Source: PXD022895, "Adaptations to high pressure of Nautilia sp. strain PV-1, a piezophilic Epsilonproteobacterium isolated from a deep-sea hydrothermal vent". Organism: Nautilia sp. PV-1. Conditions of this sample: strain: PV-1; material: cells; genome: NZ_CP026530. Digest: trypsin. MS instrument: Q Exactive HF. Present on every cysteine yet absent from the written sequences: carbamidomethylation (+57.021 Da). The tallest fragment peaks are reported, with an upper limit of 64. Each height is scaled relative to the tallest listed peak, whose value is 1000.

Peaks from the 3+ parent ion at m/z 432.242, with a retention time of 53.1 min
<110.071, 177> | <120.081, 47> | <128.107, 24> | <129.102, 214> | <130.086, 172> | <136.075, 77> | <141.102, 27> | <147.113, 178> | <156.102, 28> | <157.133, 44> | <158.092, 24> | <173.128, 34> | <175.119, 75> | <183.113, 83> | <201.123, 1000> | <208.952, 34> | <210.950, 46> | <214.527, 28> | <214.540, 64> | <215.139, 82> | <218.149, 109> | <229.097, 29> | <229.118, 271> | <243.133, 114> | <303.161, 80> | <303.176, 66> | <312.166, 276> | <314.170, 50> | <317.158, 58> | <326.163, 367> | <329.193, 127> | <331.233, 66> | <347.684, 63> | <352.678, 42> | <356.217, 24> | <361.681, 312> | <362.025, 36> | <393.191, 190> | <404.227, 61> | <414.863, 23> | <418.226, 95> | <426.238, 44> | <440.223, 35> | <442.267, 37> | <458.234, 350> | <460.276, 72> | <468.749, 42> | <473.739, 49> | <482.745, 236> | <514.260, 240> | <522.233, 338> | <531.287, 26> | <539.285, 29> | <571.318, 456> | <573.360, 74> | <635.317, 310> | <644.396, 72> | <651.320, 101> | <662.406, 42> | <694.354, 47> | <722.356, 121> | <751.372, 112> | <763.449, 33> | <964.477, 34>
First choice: ERIDHAIELAK
Posterior probability: 98%
Modifications: none
Formula: C56H95N17O18
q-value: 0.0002
Protein match: Hydrogenase expression/formation protein HypD (hypD, B9L934)
Position in protein: 79-89
Measured neutral mass: 1293.704 Da
Stretches of unproven order: E1-D4
Labelled peaks:
immonium H 110.071
y1-H2O+ 129.102
y1-NH3+ 130.086
y1+ 147.113
y2-NH3+ 201.123
IE-CO internal 215.139
y2+ 218.149
ID internal 229.118
IE internal 243.133
AIE internal 314.170
b5-H2O++ 317.158
b5++ 326.163
y3+ 331.233
b6-H2O++ 352.678
IEL internal 356.217
b6++ 361.681
b7++ 418.226
parent-H2O+++ 426.238
y4-H2O+ 442.267
y4+ 460.276
b8-H2O++ 473.739
b8++ 482.745
b4+ 514.260
b9++ 539.285
y5+ 573.360
y6+ 644.396
b5+ 651.320
b6+ 722.356
y7-H2O+ 763.449
b8+ 964.477